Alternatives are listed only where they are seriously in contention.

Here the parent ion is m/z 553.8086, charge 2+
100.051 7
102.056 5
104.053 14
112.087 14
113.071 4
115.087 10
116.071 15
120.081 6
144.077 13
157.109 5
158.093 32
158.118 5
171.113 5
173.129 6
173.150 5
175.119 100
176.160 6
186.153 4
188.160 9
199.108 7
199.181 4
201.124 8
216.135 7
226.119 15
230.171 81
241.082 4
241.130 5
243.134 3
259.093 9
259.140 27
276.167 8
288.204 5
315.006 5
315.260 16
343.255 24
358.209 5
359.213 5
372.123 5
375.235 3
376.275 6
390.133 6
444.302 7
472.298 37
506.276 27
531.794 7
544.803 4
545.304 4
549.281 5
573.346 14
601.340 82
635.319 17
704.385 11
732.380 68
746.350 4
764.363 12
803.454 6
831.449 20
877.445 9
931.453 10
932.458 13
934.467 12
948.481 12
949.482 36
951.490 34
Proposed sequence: (tmt)-LEEMVTR - almost certain
Mass error: +2.0 ppm | Bonds covered: 6 of 6 | Source protein: Tumor susceptibility gene 101 protein (Tsg101, Q61187) | Organism: Mus musculus | Precursor neutral mass: 1105.603 Da | Residues the ladder does not order: none
Peak identities:
100.051 7 unassigned
102.056 5 imm. E
104.053 14 imm. M
112.087 14 imm. R-NH3
113.071 4 unassigned
115.087 10 unassigned
116.071 15 unassigned
120.081 6 unassigned
144.077 13 unassigned
157.109 5 y(1)-H2O
158.093 32 y(1)-NH3
158.118 5 unassigned
171.113 5 unassigned
173.129 6 internal VT-CO
173.150 5 unassigned
175.119 100 y(1)
176.160 6 unassigned
186.153 4 unassigned
188.160 9 unassigned
199.108 7 unassigned
199.181 4 unassigned
201.124 8 internal VT
216.135 7 unassigned
226.119 15 unassigned
230.171 81 whole tag
241.082 4 internal EE-H2O
241.130 5 unassigned
243.134 3 unassigned
259.093 9 internal EE
259.140 27 y(2)-NH3
276.167 8 y(2)
288.204 5 unassigned
315.006 5 unassigned
315.260 16 a(1)
343.255 24 b(1)
358.209 5 y(3)-NH3
359.213 5 unassigned
372.123 5 internal EEM-H2O
375.235 3 y(3)
376.275 6 unassigned
390.133 6 internal EEM
444.302 7 a(2)
472.298 37 b(2)
506.276 27 y(4)
531.794 7 unassigned
544.803 4 precursor-H2O++
545.304 4 precursor-H2O++ iso1
549.281 5 unassigned
573.346 14 a(3)
601.340 82 b(3)
635.319 17 y(5)
704.385 11 a(4)
732.380 68 b(4)
746.350 4 y(6)-H2O
764.363 12 y(6)
803.454 6 a(5)
831.449 20 b(5)
877.445 9 unassigned
931.453 10 unassigned
932.458 13 unassigned
934.467 12 unassigned
948.481 12 unassigned
949.482 36 unassigned
951.490 34 unassigned

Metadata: The sample comes from Mus musculus. Sample details: strain: C57BL/6 background; material: tibialis anterior muscle; health: mixed: healthy and Duchenne muscular dystrophy models; multiplexed genotypes: wild type, mdx, mdx52 (3 mice each); fraction: IEF fraction 45. Protein digestion was performed with trypsin. Fragmentation by HCD; spectra measured on Q Exactive.